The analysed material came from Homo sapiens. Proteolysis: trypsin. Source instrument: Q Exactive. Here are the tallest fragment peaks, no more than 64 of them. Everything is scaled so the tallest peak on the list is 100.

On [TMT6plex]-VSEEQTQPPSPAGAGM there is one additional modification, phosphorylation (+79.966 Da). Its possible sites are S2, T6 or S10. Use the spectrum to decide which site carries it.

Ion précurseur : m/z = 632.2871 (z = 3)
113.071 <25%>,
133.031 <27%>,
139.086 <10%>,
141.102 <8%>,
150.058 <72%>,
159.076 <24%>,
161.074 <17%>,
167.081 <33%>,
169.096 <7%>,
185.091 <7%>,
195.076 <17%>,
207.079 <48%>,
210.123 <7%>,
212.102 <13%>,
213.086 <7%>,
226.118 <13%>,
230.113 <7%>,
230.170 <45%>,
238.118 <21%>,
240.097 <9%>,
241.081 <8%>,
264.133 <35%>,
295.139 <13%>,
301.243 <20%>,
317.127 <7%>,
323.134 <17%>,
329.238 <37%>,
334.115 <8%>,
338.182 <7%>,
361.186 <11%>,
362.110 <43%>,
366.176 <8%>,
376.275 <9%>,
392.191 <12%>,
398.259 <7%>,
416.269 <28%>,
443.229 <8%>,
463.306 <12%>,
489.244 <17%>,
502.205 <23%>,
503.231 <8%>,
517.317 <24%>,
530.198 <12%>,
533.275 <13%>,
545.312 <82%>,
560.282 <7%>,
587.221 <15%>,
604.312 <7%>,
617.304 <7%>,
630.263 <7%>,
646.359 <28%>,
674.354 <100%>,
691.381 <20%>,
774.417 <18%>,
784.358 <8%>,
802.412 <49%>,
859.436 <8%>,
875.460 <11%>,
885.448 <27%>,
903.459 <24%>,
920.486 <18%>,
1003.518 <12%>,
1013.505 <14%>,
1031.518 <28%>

Site = S10; peptide = [TMT6plex]-VSEEQTQPPS[Phospho]PAGAGM. The ion evidence from b6 at 903.459 and b7 at 1031.518 matches a modified S10 and not a modification on T6. A fit to b3 at 545.312, b4 at 674.354 and b5 at 802.412 is obtained with S10 and not with S2.

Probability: 98%
Peak assignments: int(PA-CO) at 141.102; y1 at 150.058; int(PA) at 169.096; y2 at 207.079; int(QT-H2O) at 212.102; int(QP) at 226.118; int(QT) at 230.113; whole tag at 230.170; a1 at 301.243; y4-H2O at 317.127; b1 at 329.238; int(PPS[Phospho]) at 362.110; b2-H2O at 398.259; b2 at 416.269; y6 at 503.231; a3 at 517.317; int(PPS[Phospho]PA) at 530.198; b3 at 545.312; int(PPS[Phospho]PAG) at 587.221; a4 at 646.359; b4 at 674.354; a5 at 774.417; b5 at 802.412; a6 at 875.460; b6-H2O at 885.448; b6 at 903.459; a7 at 1003.518; b7-H2O at 1013.505; b7 at 1031.518